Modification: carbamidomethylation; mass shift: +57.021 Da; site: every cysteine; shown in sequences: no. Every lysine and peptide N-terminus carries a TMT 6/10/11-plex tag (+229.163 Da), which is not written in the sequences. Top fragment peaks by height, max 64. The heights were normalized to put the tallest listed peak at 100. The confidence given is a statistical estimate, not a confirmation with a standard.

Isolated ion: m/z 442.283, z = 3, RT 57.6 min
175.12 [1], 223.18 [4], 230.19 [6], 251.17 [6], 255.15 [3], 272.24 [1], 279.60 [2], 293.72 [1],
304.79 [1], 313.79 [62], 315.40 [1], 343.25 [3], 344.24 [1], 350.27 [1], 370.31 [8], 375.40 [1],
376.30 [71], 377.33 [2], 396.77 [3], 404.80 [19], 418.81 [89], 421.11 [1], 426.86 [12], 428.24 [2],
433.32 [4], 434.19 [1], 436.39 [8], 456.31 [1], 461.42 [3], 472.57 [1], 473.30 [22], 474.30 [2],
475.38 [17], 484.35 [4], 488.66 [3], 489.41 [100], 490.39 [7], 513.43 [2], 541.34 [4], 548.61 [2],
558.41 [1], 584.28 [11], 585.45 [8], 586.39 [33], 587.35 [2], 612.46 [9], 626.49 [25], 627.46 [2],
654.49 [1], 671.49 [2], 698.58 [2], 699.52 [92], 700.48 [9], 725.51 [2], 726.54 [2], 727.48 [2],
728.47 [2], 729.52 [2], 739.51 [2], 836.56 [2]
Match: NEILHLK
Estimated probability: 80%
Next best: NELLHLK (confidence 20%)
Leucine and isoleucine cannot be told apart here.
Measured neutral mass: 1323.827 Da
Peak annotations under the best match:
  313.79 y(3)²⁺
  370.31 y(4)²⁺
  376.30 y(1)
  377.33 y(1)+i
  418.81 b(5)²⁺
  426.86 y(5)²⁺
  436.39 parent-H2O³⁺
  473.30 b(2)
  474.30 b(2)+i
  475.38 b(6)²⁺
  489.41 y(2)
  490.39 y(2)+i
  586.39 b(3)
  587.35 b(3)+i
  626.49 y(3)
  627.46 y(3)+i
  699.52 b(4)
  700.48 b(4)+i
  739.51 y(4)
  836.56 b(5)

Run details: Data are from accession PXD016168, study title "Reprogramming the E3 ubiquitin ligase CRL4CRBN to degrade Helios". Organism of origin: Homo sapiens. The sample: run type: fraction series; strain: Jurkat; material: cells; health: T-cell acute lymphoblastic leukemia cell line; time: 4 hours; tmt channels: vehicle (DMSO) x3, ALV1 1 µM, ALV2 1 µM; fraction: 11. Proteolysis was carried out with trypsin. Tandem mass spectra were obtained on Orbitrap Fusion Lumos by means of CID fragmentation. Fragment tolerance: 0.5 m/z.